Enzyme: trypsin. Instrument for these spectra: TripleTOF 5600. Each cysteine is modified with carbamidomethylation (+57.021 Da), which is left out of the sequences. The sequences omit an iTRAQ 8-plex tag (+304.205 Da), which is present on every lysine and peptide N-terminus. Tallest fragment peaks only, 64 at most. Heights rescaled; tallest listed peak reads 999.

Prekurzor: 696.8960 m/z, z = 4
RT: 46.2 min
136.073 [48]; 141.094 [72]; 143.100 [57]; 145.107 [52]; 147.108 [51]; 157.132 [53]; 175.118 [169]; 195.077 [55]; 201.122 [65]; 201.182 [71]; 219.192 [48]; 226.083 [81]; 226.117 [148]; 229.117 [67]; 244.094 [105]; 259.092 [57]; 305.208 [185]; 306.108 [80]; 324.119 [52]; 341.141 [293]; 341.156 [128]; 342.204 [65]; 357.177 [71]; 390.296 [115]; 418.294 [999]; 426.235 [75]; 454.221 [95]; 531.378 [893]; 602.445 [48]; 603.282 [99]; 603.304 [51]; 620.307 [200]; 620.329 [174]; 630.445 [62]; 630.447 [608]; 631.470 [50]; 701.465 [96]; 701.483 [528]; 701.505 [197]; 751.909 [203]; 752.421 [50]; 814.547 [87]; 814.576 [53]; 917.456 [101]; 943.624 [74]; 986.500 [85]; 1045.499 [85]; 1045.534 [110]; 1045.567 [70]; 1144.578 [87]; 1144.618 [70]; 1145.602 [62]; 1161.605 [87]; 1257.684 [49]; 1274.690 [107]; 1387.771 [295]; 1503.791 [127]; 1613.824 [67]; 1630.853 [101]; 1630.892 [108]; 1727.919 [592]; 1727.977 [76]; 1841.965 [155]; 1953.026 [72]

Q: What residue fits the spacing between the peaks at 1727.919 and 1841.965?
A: The spacing of 114.046 matches asparagine (N), whose residue mass is 114.043.

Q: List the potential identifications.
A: IIVAIENPQDIIVQSARPYGQR, probability 99%

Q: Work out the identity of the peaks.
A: 136.073 [Y immonium], 175.118 [y1], 201.122 [int DI-CO], 226.083 [int EN-H2O], 226.117 [int PQ], 229.117 [int DI], 244.094 [int EN], 305.208 [whole tag], 341.141 [int ENP], 357.177 [int IEN], 390.296 [a1], 418.294 [b1], 531.378 [b2], 602.445 [a3], 603.282 [y5-NH3], 620.307 [y5], 630.447 [b3], 701.483 [b4], 751.909 [y13 2+], 814.576 [b5], 917.456 [y8-NH3], 1144.578 [y10-NH3], 1161.605 [y10], 1274.690 [y11], 1387.771 [y12], 1613.824 [y14-NH3], 1630.853 [y14], 1727.919 [y15], 1841.965 [y16]

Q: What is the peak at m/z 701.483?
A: Identity of m/z 701.483: b4 - the first 4 residues (IIVA), charge 1+.

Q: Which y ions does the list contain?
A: y1, y5, y10, y11, y12, y13, y14, y15 and y16.

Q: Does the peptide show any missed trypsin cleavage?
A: No, none.